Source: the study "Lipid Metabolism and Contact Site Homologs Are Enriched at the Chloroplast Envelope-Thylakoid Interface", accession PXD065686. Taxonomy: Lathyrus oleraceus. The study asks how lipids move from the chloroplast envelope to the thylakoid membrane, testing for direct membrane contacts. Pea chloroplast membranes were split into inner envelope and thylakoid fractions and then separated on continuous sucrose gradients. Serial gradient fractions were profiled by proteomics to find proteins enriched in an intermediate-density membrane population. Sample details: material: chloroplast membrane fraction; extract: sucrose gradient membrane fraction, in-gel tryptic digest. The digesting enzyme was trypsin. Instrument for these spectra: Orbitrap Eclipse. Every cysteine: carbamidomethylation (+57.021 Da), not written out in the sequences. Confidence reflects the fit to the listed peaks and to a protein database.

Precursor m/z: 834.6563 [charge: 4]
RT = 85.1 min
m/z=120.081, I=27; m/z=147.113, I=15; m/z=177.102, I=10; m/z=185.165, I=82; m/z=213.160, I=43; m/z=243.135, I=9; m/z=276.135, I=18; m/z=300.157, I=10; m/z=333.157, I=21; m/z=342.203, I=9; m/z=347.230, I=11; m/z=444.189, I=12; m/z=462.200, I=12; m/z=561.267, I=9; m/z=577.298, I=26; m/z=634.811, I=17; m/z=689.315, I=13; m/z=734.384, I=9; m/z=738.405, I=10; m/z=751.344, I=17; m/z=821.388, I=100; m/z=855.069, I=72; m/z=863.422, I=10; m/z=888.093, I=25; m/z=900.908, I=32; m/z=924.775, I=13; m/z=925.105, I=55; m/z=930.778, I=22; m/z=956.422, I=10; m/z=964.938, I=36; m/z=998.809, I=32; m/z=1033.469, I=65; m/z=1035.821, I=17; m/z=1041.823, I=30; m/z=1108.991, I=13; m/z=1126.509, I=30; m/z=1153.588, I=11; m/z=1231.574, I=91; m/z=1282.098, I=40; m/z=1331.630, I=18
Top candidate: VLEGFQVTPLWHQGSICDDGRSDYVETVK
Probability correct: 0.99
Next best: none close
Mods: only the fixed ones
Chemical formula: C147H223N39O48S
Calculated mass: 3334.5928 Da
Matched intensity: 86%
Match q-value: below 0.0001
Species: Pisum sativum
Precursor neutral mass: 3334.596 Da
Order not fixed by the main ion series: V1-L2, G4-F5, P9-L10, G14-D18, G20-D23, Y24-E26, T27-V28
Peak labels: 120.081 immonium F, 147.113 y1, 185.165 a2, 213.160 b2, 243.135 internal LE, 276.135 internal FQ, 300.157 internal LEG, 333.157 internal GFQ, 342.203 b3, 347.230 y3, 462.200 internal EGFQ, 577.298 y10++, 634.811 y11++, 689.315 y18+++, 738.405 y6, 751.344 y19+++, 821.388 y21+++, 855.069 y22+++, 888.093 y23+++, 900.908 y16++, 930.778 y24+++, 956.422 y17-NH3++, 964.938 y17++, 998.809 y26+++, 1033.469 y18++, 1041.823 y27+++, 1126.509 y19++, 1153.588 y10, 1231.574 y21++, 1282.098 y22++, 1331.630 y23++